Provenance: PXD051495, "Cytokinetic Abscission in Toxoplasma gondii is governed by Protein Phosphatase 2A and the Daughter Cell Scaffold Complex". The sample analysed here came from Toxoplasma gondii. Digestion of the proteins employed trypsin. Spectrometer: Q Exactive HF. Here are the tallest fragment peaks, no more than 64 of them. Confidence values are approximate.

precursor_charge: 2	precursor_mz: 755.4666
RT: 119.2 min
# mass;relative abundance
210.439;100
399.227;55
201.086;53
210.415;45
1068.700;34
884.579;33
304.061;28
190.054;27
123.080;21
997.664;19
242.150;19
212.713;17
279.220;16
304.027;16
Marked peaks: y8 at 884.579, y9 +I at 997.664, y10 +A at 1068.700, b2 +AE at 201.086, int(DALV) at 399.227
Top hit: AELQAILDALVLLK
Estimated confidence: fairly confident
Mods: none | Calculated mass: 1508.9178 Da | Cleavages seen: 4 of 13 | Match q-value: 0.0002 | From protein: ribonuclease H (TGME49_220450, S8GRD1) | Neutral mass: 1508.919 Da | Order not fixed by the main ion series: A1-E2, L3-Q4, L7-K14